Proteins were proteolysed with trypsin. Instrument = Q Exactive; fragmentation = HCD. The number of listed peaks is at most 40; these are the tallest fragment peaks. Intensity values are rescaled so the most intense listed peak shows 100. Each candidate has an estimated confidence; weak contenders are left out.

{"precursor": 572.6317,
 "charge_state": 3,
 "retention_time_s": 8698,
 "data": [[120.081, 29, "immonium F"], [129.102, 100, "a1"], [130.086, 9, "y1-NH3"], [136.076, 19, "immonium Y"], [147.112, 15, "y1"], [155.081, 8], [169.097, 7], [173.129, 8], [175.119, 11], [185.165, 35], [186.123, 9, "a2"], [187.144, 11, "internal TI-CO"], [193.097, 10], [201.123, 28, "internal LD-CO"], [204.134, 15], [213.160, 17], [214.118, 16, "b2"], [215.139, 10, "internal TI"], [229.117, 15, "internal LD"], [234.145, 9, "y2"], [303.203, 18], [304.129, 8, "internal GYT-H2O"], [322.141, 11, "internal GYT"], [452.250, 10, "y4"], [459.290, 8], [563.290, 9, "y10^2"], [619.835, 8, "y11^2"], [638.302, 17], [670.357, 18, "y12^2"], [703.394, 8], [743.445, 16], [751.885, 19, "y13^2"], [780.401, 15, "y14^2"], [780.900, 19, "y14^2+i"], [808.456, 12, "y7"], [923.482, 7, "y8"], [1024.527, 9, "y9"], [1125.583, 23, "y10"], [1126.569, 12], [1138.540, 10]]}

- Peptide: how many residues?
  15 amino acid residues.

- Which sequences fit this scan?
  * (+57.02)-VGYTITTDKLDAFSK [0.85]

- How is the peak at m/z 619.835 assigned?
  The signal at m/z 619.835 is annotated y11^2: the last 11 residues (ITTDKLDAFSK), charge 2+.

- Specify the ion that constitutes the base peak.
  m/z 129.102 is labelled a1, which refers to the first residue (V), charge 1+, minus CO.